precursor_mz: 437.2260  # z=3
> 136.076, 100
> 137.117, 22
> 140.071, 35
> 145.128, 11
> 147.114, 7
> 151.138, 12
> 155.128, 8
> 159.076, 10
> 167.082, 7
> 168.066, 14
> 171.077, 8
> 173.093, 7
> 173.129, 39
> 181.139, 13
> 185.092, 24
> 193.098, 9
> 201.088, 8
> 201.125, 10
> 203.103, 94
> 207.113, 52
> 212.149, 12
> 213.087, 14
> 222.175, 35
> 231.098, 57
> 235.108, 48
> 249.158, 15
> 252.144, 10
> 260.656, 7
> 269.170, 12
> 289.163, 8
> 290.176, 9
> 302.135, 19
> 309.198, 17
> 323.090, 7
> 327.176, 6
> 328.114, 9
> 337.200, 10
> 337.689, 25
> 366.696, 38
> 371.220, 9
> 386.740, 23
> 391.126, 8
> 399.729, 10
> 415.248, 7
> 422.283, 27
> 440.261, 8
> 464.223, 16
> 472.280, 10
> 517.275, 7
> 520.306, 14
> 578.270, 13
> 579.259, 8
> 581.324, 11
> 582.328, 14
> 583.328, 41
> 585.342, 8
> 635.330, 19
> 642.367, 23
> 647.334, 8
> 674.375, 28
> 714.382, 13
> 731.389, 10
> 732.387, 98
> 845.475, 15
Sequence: TEAYLPDDK(+8.01)NK(+8.01)
Estimated probability: 0.99
Mods: a heavy SILAC label on K9 and a heavy SILAC label on K11
Theoretical neutral mass: 1308.6532 Da
Precursor error: +2.2 ppm
Backbone bonds with an ion: 8 of 10
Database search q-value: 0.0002
Measured neutral mass: 1308.656 Da
Order taken from the database: T1-E2, D8-K9
Ions assigned:
* 136.08 = immonium Y
* 137.12 = y_1-H2O
* 155.13 = y_1
* 173.09 = int. EA-CO
* 201.09 = int. EA
* 203.10 = a_2
* 207.11 = int. AY-CO
* 213.09 = b_2-H2O
* 231.10 = b_2
* 235.11 = int. AY
* 252.14 = y_2-NH3
* 260.66 = y_4^2
* 269.17 = y_2
* 302.14 = b_3
* 328.11 = int. PDD
* 366.70 = y_6^2
* 464.22 = int. PDDK(+8.01)
* 520.31 = y_4
* 578.27 = b_10^2
* 635.33 = y_5
* 714.38 = y_6-H2O
* 732.39 = y_6
* 845.48 = y_7

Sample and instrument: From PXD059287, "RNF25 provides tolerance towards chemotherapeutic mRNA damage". The sample was prepared from Homo sapiens. The sample: strain: HAP1; material: cells; dose: 5 µM; time: 4 hours; extract: diGly (ubiquitin remnant) peptide enrichment. Enzyme used for proteolysis: trypsin. Fragmentation: HCD; instrument: Q Exactive Plus.